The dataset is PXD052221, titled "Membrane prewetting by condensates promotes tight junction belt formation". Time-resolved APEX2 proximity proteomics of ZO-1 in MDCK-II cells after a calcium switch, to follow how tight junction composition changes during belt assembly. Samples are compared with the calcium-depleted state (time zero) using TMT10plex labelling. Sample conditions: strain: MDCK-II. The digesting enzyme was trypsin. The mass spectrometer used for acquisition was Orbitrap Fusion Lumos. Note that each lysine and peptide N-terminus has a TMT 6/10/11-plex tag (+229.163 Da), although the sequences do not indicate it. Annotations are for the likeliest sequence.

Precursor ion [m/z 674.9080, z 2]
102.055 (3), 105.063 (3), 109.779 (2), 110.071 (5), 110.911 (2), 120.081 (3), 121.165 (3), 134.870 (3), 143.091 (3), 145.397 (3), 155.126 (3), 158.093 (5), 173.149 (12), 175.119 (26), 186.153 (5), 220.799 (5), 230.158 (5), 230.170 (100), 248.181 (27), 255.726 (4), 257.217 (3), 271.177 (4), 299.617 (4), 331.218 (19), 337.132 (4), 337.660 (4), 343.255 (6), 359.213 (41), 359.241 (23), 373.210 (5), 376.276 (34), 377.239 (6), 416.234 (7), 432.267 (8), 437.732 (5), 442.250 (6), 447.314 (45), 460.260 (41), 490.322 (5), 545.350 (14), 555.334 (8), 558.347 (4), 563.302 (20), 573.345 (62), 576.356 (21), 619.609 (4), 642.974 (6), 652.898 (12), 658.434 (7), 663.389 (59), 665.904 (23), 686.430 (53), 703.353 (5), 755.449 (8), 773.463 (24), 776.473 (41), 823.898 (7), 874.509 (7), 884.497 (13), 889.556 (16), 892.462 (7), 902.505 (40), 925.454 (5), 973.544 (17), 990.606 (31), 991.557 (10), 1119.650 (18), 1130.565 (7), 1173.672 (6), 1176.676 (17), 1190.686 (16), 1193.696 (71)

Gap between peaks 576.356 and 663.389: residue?
The residue mass of serine (S) is 87.032, which matches the gap of 87.033.

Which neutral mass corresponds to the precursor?
First m/z − 1.00728, then × 2: 1347.801 Da.

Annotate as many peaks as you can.
m/z 376.276: y1 +K
m/z 447.314: y2 +A
m/z 576.356: y3 +E
m/z 663.389: y4 +S
m/z 776.473: y5 +L
m/z 889.556: y6 +L
m/z 990.606: y7 +T
m/z 359.213: b1 +E
m/z 460.260: b2 +T
m/z 573.345: b3 +L
m/z 686.430: b4 +L
m/z 773.463: b5 +S
m/z 902.505: b6 +E
m/z 973.544: b7 +A
m/z 558.347: y3-H2O
m/z 442.250: b2-H2O
m/z 555.334: b3-H2O
m/z 755.449: b5-H2O
m/z 884.497: b6-H2O
m/z 331.218: a1
m/z 432.267: a2
m/z 545.350: a3
m/z 658.434: a4
m/z 874.509: a6
m/z 665.904: precursor-H2O²⁺
m/z 102.055: imm. E
m/z 230.170: cleaved tag

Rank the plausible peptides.
ETLLSEAK
Match confidence: very high